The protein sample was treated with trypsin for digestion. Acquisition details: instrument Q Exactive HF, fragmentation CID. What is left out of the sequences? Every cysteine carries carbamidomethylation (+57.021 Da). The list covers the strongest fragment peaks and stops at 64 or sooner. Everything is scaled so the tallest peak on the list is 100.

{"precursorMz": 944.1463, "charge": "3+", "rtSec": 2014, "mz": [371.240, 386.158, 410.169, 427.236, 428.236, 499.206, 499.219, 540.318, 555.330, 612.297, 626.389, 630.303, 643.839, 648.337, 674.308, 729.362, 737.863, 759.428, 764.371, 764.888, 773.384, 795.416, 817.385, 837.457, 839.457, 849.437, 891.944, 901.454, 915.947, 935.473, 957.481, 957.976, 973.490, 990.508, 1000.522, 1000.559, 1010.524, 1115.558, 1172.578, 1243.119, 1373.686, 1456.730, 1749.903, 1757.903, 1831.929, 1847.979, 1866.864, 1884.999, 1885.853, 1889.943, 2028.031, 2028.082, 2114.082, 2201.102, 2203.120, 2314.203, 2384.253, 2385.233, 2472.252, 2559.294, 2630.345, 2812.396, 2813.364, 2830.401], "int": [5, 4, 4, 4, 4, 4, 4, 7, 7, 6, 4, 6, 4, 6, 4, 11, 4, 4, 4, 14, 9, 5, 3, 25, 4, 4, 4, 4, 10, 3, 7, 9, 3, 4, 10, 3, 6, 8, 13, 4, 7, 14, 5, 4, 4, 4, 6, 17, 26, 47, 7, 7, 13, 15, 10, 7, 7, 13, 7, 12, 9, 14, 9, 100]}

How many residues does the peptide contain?
Residues: 28.

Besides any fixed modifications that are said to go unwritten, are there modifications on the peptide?
No, none to report.

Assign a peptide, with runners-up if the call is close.
EAASSALSSLGHVYTAIGDYPNALASHK
Estimated confidence: confident

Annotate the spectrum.
2830.401 (parent), 837.457 (y8), 2201.102 (y21), 1456.730 (b15-H2O), 1172.578 (y11), 2114.082 (y20), 2385.233 (y23), 2559.294 (y25), 729.362 (y14++), 915.947 (b19++), 1000.522 (y9), 2630.345 (y26), 957.976 (y18++ isotope), 773.384 (b16++), 1115.558 (y10), 2472.252 (y24), 1373.686 (b14), 2314.203 (y22), 957.481 (y18++), 555.330 (y5), 612.297 (b7-H2O), 630.303 (b7), 737.863 (b15++), 499.219 (b6-H2O), 849.437 (b18-H2O++), 764.371 (b16-H2O++)

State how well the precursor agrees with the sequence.
The computed m/z is 944.1384; the error is therefore +8.4 ppm.

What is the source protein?
Tetratricopeptide repeat protein 28 (Ttc28, Q80XJ3), residues 305 to 332.